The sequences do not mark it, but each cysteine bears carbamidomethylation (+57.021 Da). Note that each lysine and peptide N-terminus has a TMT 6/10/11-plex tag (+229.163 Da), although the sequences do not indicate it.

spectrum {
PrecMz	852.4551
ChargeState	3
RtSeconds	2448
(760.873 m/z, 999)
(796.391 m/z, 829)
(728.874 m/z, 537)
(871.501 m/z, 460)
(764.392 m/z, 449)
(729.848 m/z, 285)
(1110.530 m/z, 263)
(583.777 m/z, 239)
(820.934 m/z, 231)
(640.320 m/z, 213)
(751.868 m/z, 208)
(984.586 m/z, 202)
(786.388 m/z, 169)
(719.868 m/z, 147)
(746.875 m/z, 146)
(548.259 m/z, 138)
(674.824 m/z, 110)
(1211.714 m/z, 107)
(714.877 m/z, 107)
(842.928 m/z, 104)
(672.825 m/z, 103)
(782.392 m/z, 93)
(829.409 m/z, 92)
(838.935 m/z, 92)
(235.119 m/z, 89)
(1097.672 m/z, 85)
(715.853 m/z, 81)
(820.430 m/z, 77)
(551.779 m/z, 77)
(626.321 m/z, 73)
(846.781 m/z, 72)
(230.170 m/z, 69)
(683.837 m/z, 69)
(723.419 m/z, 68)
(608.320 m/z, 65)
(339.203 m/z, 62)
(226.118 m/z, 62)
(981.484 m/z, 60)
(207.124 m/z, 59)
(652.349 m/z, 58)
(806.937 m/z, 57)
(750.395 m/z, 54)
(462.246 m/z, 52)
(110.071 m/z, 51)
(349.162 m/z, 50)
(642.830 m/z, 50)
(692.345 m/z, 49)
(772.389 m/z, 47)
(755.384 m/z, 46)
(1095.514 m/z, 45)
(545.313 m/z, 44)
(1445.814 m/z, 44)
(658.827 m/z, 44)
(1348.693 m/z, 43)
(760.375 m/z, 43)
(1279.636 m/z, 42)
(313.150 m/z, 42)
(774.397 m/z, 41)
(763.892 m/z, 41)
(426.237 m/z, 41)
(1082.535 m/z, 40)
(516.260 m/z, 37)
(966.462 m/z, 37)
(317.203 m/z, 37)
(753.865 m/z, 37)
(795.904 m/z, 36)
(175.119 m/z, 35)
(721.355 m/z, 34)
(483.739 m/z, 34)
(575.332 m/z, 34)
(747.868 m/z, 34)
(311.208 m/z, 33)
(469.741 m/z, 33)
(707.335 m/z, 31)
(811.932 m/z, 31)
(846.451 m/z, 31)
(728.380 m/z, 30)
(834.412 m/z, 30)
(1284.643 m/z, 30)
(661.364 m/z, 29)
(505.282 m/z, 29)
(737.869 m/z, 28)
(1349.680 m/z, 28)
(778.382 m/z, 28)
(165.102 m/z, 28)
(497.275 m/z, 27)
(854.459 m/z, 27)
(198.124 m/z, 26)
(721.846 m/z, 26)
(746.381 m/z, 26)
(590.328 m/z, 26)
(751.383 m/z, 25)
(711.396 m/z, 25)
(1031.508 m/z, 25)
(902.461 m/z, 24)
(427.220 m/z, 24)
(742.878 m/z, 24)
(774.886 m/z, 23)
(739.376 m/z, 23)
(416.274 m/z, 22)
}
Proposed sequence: SSTFNSQEPHNILPLASSQIR (99%)
Elemental formula: C108[13C]4H180N31[15N]O36
Intensity explained: 27%
Backbone bonds with an ion: 12 of 20
Neutral mass: 2554.343 Da
Marked peaks: 175.119 y1, 590.328 y5, 661.364 y6, 871.501 y8, 984.586 y9, 1097.672 y10, 1211.714 y11, 1445.814 y13, 723.419 y13++, 317.203 b1, 505.282 b3, 652.349 b4, 981.484 b7, 1110.530 b8, 672.825 b10++, 729.848 b11++, 786.388 b12++, 842.928 b13++, 834.412 b13-NH3++, 1082.535 a8, 846.451 precursor-H2O+++, 846.781 precursor-NH3+++, 349.162 internal PHN, 462.246 internal PHNI, 575.332 internal PHNIL, 110.071 H immonium, 230.170 intact tag

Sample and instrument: The sample was taken from Rattus norvegicus. Sample details: material: adenohypophysis; multiplexed conditions: negative control and GnRH (gonadorelin) treated. Proteolytic enzyme: trypsin. The instrument in this experiment was Q Exactive HF; ions were fragmented by HCD.